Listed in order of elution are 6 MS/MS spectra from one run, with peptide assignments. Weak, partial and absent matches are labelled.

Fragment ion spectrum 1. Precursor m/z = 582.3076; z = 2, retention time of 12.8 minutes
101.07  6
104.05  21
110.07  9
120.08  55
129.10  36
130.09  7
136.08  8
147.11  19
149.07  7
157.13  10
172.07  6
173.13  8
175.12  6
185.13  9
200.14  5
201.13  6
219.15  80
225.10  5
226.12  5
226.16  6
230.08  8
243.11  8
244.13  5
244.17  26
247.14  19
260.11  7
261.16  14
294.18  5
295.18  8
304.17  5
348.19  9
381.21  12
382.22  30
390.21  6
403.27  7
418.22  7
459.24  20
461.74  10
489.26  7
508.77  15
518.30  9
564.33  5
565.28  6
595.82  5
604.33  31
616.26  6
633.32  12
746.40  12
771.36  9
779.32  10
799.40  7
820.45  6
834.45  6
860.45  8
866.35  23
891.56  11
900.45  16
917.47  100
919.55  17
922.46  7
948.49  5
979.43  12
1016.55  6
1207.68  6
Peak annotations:
147.11 → y1 +K
403.27 → y3 +KQ
518.30 → y4 +D
633.32 → y5 +D
746.40 → y6 +L
860.45 → y7 +N
917.47 → y8 +G
459.24 → y8^2+
1016.55 → y9 +V
508.77 → y9^2+
247.14 → b2 +FV
304.17 → b3 +G
129.10 → y1-18
130.09 → y1-17
900.45 → y8-17
219.15 → a2
172.07 → int GN
101.07 → immonium Q
120.08 → immonium F
Peptide call: FVGNLDDKQK [very strong]
From protein: OsmC family protein (Celly_3134, F0RDZ6)
Protein's organism: Cellulophaga lytica

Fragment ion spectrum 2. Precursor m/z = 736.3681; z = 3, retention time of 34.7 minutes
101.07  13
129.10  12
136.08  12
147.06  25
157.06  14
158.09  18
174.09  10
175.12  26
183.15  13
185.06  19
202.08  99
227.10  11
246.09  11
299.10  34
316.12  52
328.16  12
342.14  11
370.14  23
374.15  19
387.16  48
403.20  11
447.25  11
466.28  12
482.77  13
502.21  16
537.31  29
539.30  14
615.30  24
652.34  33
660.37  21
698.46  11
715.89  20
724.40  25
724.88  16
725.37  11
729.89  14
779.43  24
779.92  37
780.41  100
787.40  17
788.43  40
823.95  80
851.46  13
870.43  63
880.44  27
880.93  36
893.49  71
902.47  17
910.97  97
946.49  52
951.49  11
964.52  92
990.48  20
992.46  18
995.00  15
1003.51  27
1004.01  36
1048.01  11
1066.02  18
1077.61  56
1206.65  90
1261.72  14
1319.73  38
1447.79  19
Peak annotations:
175.12 → y1 +R
466.28 → y3 +YK
537.31 → y4 +A
652.34 → y5 +D
780.41 → y6 +Q
893.49 → y7 +I
447.25 → y7^2+
964.52 → y8 +A
482.77 → y8^2+
1077.61 → y9 +L
539.30 → y9^2+
1206.65 → y10 +E
1319.73 → y11 +I
660.37 → y11^2+
1447.79 → y12 +Q
724.40 → y12^2+
788.43 → y13^2+ +Q
823.95 → y14^2+ +A
910.97 → y15^2+ +C[+71.0371]
946.49 → y16^2+ +A
1003.51 → y17^2+ +N
202.08 → b2 +SN
316.12 → b3 +N
387.16 → b4 +A
158.09 → y1-17
715.89 → y12-17^2+
779.43 → y13-18^2+
779.92 → y13-17^2+
902.47 → y15-17^2+
995.00 → y17-17^2+
185.06 → b2-17
299.10 → b3-17
370.14 → b4-17
174.09 → a2
246.09 → int AC[+71.0371]
328.16 → int AQQ
374.15 → int C[+71.0371]AQ
502.21 → int C[+71.0371]AQQ
101.07 → immonium Q
136.08 → immonium Y
1004.01 → y17^2+ isotope
Peptide call: SNNAC[+71.0371]AQQIELAIQDAYKR [strong]
From protein: Tex-like protein (Celly_1727, F0RBC9)
Protein's organism: Cellulophaga lytica

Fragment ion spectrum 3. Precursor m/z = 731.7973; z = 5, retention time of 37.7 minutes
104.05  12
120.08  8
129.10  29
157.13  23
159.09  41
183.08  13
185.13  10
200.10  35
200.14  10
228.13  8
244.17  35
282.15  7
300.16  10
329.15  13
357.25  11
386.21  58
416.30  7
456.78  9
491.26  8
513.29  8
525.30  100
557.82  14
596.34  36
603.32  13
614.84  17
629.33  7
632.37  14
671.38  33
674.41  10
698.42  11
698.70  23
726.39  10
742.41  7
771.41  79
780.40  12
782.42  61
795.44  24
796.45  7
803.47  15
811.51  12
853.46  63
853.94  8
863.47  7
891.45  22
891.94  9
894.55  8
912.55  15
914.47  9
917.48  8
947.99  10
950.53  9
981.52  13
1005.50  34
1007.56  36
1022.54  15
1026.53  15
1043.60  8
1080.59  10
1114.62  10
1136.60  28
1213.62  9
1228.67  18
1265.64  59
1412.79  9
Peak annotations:
603.32 → y5
771.41 → y7 +PA
386.21 → y7^2+
228.13 → b2 +NI
1022.54 → b18^2+
853.46 → y8-17
200.14 → a2
120.08 → immonium F
159.09 → immonium W
Peptide call: NIKPITDTGFVSKDIEWVKNTDGLLVPANSNLR [weak]

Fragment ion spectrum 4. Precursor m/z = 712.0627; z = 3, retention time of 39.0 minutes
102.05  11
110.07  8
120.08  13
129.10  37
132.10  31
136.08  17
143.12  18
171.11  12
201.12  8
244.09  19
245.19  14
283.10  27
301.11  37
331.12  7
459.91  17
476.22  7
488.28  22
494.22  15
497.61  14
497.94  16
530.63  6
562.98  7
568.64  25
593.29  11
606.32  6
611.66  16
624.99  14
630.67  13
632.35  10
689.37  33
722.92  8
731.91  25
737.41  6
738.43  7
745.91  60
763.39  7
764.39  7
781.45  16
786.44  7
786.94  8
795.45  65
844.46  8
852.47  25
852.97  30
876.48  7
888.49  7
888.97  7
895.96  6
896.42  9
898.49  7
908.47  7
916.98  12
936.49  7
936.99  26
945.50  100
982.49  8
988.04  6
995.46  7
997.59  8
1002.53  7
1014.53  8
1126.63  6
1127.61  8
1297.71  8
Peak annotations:
132.10 → y1 +L
245.19 → y2 +I
494.22 → b4
593.29 → b5 +V
763.39 → b7 +GL
876.48 → b8 +L
1126.63 → b10 +HL
632.35 → b11^2+ +H
689.37 → b12^2+ +N
745.91 → b13^2+ +L
795.45 → b14^2+ +V
852.47 → b15^2+ +N
916.98 → b16^2+ +E
945.50 → b17^2+ +G
476.22 → b4-18
737.41 → b13-17^2+
786.44 → b14-18^2+
786.94 → b14-17^2+
908.47 → b16-17^2+
936.49 → b17-18^2+
936.99 → b17-17^2+
143.12 → int GL-28
171.11 → int GL
244.09 → int NE
283.10 → int NEG-18
301.11 → int NEG
102.05 → immonium E
110.07 → immonium H
136.08 → immonium Y
852.97 → b15^2+ isotope
Peptide call: DSKYVGLLHLHNLVNEGIL [very strong]
From protein: KpsF/GutQ family protein (Celly_0031, F0RFC4)
Protein's organism: Cellulophaga lytica

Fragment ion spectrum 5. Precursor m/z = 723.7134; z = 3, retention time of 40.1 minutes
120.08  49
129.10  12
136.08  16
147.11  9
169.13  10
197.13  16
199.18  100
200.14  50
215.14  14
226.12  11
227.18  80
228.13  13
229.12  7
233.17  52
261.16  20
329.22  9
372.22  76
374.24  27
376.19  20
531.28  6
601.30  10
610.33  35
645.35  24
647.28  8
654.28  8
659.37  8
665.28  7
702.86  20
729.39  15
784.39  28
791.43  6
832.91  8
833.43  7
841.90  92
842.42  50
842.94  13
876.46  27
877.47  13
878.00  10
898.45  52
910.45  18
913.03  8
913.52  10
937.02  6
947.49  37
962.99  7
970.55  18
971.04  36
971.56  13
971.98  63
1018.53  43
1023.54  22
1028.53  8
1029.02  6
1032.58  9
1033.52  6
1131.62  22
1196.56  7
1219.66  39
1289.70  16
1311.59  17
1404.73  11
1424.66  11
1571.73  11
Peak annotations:
147.11 → y1 +K
372.22 → y3 +PQ
601.30 → y5 +ND
729.39 → y6 +K
876.46 → y7 +F
947.49 → y8 +A
1018.53 → y9 +A
1131.62 → y10 +L
645.35 → y12^2+ +GT
1404.73 → y13 +D
702.86 → y13^2+
784.39 → y14^2+ +Y
841.90 → y15^2+ +D
898.45 → y16^2+ +I
971.98 → y17^2+ +F
1028.53 → y18^2+ +L
227.18 → b2 +LL
374.24 → b3 +F
129.10 → y1-18
832.91 → y15-18^2+
962.99 → y17-18^2+
833.43 → b15-17^2+
199.18 → a2
197.13 → int TL-18
215.14 → int TL
226.12 → int PQ
229.12 → int ID
233.17 → int LF-28
261.16 → int LF
376.19 → int FID
120.08 → immonium F
136.08 → immonium Y
Peptide call: LLFIDYDGTLAAFKNDPQK [very strong]
From protein: Alpha,alpha-trehalose-phosphate synthase (Celly_2540, F0RIL3)
Protein's organism: Cellulophaga lytica

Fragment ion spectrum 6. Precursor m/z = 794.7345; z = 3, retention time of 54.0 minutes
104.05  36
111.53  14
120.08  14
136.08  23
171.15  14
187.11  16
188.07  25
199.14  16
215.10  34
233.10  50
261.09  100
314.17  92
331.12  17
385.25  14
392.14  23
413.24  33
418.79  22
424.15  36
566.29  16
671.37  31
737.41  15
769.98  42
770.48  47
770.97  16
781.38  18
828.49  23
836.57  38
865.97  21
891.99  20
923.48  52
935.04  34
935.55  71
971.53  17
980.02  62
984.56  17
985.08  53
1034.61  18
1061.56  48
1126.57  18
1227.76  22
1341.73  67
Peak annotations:
566.29 → y9^2+
1341.73 → y11 +PI
671.37 → y11^2+
865.97 → y14^2+ +FEL
923.48 → y15^2+ +D
980.02 → y16^2+ +L
1061.56 → y17^2+ +Y
261.09 → b2 +ME
424.15 → b3 +Y
233.10 → a2
104.05 → immonium M
120.08 → immonium F
136.08 → immonium Y
Peptide call: MEYLDFELPIKELEEQLDK [strong]
From protein: Acetyl-coenzyme A carboxylase carboxyl transferase subunit alpha (accA, F0RH11)
Protein's organism: Cellulophaga lytica

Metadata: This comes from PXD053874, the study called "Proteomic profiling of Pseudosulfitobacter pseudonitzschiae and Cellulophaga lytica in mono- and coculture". Organisms in this study: Cellulophaga lytica and Pseudosulfitobacter pseudonitzschiae. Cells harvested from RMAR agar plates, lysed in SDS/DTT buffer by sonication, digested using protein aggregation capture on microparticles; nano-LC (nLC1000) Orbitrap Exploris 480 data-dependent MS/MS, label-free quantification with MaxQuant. Recorded for this sample: material: cells from agar colonies; medium: RMAR agar (1.2% agar). Proteolysis was carried out with trypsin. The instrument was Orbitrap Exploris 480, and the fragmentation method was HCD.